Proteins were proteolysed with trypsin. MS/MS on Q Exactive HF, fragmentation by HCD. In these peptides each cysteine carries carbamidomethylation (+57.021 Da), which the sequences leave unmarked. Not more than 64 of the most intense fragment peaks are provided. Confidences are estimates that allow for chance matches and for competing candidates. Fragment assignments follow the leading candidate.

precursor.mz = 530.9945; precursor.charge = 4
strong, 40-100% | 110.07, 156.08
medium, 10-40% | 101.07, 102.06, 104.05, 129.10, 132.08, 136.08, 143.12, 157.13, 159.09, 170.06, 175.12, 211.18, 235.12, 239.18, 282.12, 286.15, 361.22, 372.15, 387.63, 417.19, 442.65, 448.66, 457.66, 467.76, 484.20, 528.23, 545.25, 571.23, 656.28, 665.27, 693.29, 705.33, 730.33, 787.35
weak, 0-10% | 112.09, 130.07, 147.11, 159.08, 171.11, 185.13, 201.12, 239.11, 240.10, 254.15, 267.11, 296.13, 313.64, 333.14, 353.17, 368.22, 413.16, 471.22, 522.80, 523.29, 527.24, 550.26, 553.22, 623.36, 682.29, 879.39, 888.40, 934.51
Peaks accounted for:
156.08: y1 +H
372.15: y3 +SE
471.22: y4 +V
705.33: y6 +PH
353.17: y6^2+
682.29: b6
267.11: y2-H2O
550.26: PHVSE internal
102.06: imm(E)
110.07: imm(H)
159.09: imm(W)
Proposed peptides:
1) WATHGEPSEVNAHPHVSEH - fairly high
Bond coverage: 5 of 18; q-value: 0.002; Peptide ends: one end was not made by the enzyme; Stretches of unproven order: W1-E6, P7-H13, P14-H15, S17-E18